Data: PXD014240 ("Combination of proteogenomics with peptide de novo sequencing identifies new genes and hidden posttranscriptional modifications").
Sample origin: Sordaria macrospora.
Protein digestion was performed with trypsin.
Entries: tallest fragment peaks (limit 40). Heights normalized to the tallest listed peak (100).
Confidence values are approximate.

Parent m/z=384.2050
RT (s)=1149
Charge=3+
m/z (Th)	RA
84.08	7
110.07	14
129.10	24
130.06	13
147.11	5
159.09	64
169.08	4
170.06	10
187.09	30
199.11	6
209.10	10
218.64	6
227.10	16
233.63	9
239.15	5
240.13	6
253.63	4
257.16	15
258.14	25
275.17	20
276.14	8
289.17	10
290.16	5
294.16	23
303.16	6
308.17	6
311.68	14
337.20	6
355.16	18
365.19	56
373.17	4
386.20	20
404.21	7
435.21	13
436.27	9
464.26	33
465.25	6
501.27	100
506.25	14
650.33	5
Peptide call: GVHAVWPEQK, 0.99
Molecular formula: C53H79N15O14
Mass error: +0.1 ppm
Share of listed intensity explained: 76%
Protein match: Isocitrate lyase (SMACR_04370, A0A8S8ZJP5)
Position in protein: 421-430
Protein's organism: Sordaria macrospora
Neutral mass: 1149.593 Da
Annotation:
147.11: y1
275.17: y2
404.21: y3
501.27: y4
294.16: b3
365.19: b4
464.26: b5
650.33: b6
257.16: y2-H2O
258.14: y2-NH3
386.20: y3-H2O
276.14: b3-H2O
129.10: a2
337.20: a4
436.27: a5
199.11: int PE-CO
209.10: int HA
227.10: int PE
308.17: int VHA
355.16: int PEQ
84.08: imm K-NH3
110.07: imm H
159.09: imm W